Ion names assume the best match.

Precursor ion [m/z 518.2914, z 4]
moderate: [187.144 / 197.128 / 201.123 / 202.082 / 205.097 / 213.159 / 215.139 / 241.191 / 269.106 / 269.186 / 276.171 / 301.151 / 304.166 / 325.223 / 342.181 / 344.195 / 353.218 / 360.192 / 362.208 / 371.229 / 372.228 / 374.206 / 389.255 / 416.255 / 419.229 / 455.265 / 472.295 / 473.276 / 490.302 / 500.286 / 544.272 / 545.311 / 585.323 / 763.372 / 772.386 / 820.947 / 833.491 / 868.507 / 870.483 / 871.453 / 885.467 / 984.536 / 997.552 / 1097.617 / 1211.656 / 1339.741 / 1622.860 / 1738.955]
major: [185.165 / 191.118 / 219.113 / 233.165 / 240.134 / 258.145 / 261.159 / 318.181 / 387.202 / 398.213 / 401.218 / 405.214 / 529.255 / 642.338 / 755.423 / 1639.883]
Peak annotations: 261.159 = y2 +NK, 398.213 = y3 +H, 529.255 = y4 +M, 642.338 = y5 +L, 755.423 = y6 +L, 868.507 = y7 +L, 997.552 = y8 +E, 1211.656 = y10 +DV, 1339.741 = y11 +K, 1639.883 = y14 +SNV, 1738.955 = y15 +V, 219.113 = b2 +AF, 1622.860 = y14-NH3, 500.286 = b5-H2O, 191.118 = a2, 301.151 = int VSN
Match: AFLVSNVKDVELLLMHNK
Confidence in the match: confident
Modifications: none
Chemical formula: C94H156N24O26S
Calculated mass: 2069.1343 Da
Precursor mass error: +1.0 ppm
Share of listed intensity explained: 34%
Bond coverage: 12 of 17
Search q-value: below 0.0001
Source protein: 60S ribosomal protein L32 (SMACR_01898, A0A8S9A0Z9)
Precursor neutral mass: 2069.136 Da
Order not shown by the fragments: A1-F2, S5-V7, D9-V10, N17-K18

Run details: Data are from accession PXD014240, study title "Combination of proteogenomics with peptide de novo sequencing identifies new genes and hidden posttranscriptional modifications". Sample: Sordaria macrospora. Recorded for this sample: strain: R19027 (wild type); genotype: wild type; genome: PRJNA391581; material: mycelium; time: 7 days; medium: BMM liquid medium; method: trypsin digestion, pH 8. Proteolysis: trypsin.